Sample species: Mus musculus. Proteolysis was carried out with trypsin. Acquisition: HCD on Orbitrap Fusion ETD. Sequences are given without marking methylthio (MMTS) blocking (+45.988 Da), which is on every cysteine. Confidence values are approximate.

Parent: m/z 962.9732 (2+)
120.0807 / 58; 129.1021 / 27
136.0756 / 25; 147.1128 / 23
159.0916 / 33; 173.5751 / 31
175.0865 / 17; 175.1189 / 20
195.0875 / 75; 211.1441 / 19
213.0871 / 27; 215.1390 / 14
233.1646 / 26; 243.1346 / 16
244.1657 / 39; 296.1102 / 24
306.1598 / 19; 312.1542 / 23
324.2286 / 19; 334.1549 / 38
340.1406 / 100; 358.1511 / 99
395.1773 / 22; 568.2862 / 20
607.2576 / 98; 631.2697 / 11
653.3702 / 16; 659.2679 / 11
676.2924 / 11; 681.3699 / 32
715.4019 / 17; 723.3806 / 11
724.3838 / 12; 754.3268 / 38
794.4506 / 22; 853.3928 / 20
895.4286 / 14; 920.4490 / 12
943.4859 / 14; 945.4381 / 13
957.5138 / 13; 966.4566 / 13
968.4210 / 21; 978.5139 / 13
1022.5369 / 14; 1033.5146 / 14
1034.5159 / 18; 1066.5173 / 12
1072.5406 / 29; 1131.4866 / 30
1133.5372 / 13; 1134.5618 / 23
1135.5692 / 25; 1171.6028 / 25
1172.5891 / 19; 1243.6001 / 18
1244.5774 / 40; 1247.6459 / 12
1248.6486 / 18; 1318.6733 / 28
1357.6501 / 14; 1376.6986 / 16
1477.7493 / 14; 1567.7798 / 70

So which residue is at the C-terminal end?
Lysine, i.e. K.

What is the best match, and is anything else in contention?
HGYPLILYDVFPDVCK
Estimated probability: 0.99

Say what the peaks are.
120.08 (immonium F); 129.10 (y1-H2O); 136.08 (immonium Y); 147.11 (y1); 195.09 (b2); 211.14 (internal PL); 213.09 (internal PD); 296.11 (y2); 312.15 (internal PDV); 324.23 (internal PLI); 340.14 (b3-H2O); 358.15 (b3); 395.18 (y3); 568.29 (b5); 607.26 (y5); 681.37 (b6); 715.40 (internal PLILYD); 754.33 (y6); 794.45 (b7); 853.39 (y7); 957.51 (b8); 968.42 (y8); 1072.54 (b9); 1131.49 (y9); 1171.60 (b10); 1244.58 (y10); 1318.67 (b11); 1357.65 (y11); 1567.78 (y13)

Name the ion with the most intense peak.
m/z 340.1406, ion b3-H2O, the first 3 residues (HGY), charge 1+ after loss of water.